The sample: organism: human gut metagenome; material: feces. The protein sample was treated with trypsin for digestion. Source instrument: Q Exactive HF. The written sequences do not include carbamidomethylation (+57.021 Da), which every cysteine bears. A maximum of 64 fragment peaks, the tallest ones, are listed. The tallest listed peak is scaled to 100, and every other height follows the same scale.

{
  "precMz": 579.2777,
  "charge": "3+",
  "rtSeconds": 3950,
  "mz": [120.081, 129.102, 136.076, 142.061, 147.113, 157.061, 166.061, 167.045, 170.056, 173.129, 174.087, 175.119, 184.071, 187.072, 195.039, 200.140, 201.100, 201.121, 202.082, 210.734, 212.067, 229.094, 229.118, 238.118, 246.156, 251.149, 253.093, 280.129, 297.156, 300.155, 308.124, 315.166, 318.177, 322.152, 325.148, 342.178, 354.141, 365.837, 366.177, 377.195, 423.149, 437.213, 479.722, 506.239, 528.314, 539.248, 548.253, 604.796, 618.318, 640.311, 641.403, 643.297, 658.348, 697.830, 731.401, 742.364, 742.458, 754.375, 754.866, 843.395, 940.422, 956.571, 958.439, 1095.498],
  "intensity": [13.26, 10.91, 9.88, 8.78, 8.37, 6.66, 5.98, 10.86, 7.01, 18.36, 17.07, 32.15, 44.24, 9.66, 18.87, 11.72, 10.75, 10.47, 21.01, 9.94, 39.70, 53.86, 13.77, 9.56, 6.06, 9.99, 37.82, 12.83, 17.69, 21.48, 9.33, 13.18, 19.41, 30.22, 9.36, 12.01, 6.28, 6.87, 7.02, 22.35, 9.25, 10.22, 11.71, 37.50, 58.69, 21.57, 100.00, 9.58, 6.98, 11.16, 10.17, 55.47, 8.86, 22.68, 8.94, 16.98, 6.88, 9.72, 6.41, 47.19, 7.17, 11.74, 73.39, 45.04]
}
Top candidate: NNLDAIHDTVHEMAR
Certainty: 99%
Could also be: -
Modifications: none | Precursor error: +0.3 ppm | Explained intensity: 63% | Backbone bonds with an ion: 12 of 14 | Neutral mass: 1734.811 Da | Residues whose order the peaks leave open: D8-T9
Ions assigned: int. TV-CO (173.129) | y1 (175.119) | int. DA (187.072) | a2 (201.100) | int. TV (201.121) | b2-NH3 (212.067) | b2 (229.094) | int. LD (229.118) | y2 (246.156) | int. IH (251.149) | int. HD (253.093) | int. LDA (300.155) | y5²⁺ (322.152) | b3-NH3 (325.148) | b3 (342.178) | int. HDT (354.141) | int. IHD (366.177) | y3 (377.195) | int. DAIH (437.213) | y8²⁺ (479.722) | y4 (506.239) | y9-H2O²⁺ (539.248) | y9²⁺ (548.253) | y10²⁺ (604.796) | y11²⁺ (640.311) | y5 (643.297) | y12²⁺ (697.830) | y6 (742.364) | y13²⁺ (754.375) | y8-H2O (940.422) | y8 (958.439) | y9 (1095.498)